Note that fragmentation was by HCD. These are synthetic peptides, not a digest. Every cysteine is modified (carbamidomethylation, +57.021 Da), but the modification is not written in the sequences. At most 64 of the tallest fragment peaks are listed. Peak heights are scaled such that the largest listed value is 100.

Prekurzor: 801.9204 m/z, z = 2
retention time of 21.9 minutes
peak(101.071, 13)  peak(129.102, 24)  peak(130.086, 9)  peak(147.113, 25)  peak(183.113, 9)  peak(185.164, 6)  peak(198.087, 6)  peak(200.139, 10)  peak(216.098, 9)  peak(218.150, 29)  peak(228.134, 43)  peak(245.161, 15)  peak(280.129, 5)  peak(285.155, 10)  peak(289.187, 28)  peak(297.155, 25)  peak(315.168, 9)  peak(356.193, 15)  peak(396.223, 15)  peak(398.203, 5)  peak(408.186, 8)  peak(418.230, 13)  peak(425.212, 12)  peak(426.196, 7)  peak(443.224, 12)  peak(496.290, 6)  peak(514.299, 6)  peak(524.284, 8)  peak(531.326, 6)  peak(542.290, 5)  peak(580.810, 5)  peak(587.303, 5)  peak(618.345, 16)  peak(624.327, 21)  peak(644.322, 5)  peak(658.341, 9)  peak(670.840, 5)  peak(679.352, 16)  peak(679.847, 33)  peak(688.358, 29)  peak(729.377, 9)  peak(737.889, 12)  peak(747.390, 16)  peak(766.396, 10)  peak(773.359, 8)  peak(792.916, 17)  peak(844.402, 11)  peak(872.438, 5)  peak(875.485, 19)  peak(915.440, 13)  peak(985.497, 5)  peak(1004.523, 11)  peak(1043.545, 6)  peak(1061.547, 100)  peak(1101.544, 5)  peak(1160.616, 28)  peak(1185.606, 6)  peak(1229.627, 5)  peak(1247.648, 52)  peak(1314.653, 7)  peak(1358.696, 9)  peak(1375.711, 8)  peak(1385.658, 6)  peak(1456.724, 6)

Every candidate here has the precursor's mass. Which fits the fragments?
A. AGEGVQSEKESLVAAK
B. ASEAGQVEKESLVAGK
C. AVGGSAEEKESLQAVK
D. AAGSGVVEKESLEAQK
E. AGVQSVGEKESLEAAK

E, i.e. AGVQSVGEKESLEAAK. Counting the matched b and y ions gives 7 for A, 3 for B, 10 for C, 8 for D and 25 for E.

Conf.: 99%
Interpreted peaks: 1061.547 is y10, 1247.648 is y12, 228.134 is b3, 679.847 is y13-17^2, 218.150 is y2, 688.358 is y13^2, 289.187 is y3, 1160.616 is y11, 147.113 is y1, 297.155 is int VQS-18, 129.102 is y1-18, 624.327 is y12^2, 875.485 is y8, 792.916 is precursor-18^2, 679.352 is y13-18^2, 618.345 is y6, 747.390 is y7, 356.193 is b4, 418.230 is y4, 101.071 is a2, 443.224 is b5, 737.889 is y14^2, 425.212 is b5-18, 1004.523 is y9, 766.396 is y15^2, 285.155 is int GVQ, 200.139 is a3, 216.098 is int QS, 315.168 is int VQS, 729.377 is y7-18, 130.086 is y1-17, 1375.711 is y13, 524.284 is b6-18, 426.196 is b5-17, 1314.653 is b13, 514.299 is a6, 1043.545 is y10-18, 1456.724 is b15, 1185.606 is b12, 198.087 is int QS-18, 985.497 is b10, 1229.627 is y12-18, 580.810 is y11^2, 542.290 is b6